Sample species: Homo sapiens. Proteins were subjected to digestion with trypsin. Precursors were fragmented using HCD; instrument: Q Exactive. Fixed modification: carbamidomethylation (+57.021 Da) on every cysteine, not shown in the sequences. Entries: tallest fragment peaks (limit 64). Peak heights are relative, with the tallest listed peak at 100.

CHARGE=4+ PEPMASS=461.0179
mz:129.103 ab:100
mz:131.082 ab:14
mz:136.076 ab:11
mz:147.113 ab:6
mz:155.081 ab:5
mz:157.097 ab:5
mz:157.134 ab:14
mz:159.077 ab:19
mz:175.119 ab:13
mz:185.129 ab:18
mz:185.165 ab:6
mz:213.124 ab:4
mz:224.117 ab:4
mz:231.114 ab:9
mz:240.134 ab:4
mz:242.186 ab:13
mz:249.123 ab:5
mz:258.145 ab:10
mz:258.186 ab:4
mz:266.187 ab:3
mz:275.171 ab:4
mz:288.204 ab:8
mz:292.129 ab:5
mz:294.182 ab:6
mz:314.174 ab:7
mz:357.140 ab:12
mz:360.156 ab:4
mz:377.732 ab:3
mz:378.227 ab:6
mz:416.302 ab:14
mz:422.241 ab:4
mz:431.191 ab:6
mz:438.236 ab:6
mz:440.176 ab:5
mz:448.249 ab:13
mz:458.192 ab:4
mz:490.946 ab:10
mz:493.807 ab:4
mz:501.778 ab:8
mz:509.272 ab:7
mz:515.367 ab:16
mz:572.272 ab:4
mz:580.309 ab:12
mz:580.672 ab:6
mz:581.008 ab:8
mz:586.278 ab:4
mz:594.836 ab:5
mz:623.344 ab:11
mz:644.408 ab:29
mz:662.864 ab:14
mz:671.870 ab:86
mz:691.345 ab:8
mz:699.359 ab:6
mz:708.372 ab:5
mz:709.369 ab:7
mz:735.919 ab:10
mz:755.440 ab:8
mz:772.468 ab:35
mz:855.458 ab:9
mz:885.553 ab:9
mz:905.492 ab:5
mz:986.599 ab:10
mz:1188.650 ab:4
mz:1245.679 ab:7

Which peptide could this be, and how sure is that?
TGVLKPGSDTLQEVKLR
Confidence: 0.99
Not ruled out: none

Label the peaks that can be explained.
- internal GV-CO, 129.103
- y12++, 671.870
- y6, 772.468
- y5, 644.408
- b2, 159.077
- y4, 515.367
- y3, 416.302
- y12-H2O++, 662.864
- a2, 131.082
- internal LK, 242.186
- y1, 175.119
- y12+++, 448.249
- internal PGSD, 357.140
- y11++, 623.344
- b3, 258.145
- y13+++, 490.946
- y13++, 735.919
- y8, 986.599
- y7, 885.553
- b9, 855.458
- y6-NH3, 755.440
- y2, 288.204
- y16+++ M+1, 581.008
- y11, 1245.679
- y16+++, 580.672
- y6-NH3++, 378.227
- internal PG, 155.081
- y10++, 594.836
- internal GV, 157.097
- b3-H2O, 240.134
- y4++, 258.186
- y8++, 493.807
- y10, 1188.650
- internal PGSDT, 458.192
- y6-H2O++, 377.732
Probable second peptide in the scan: EFTPPVQAAYQK, 3+, precursor 460.24. Ions: y1 147.113, y2 275.171, y3 438.236, y4 509.272, b5 572.272, y5 580.309, y6 708.372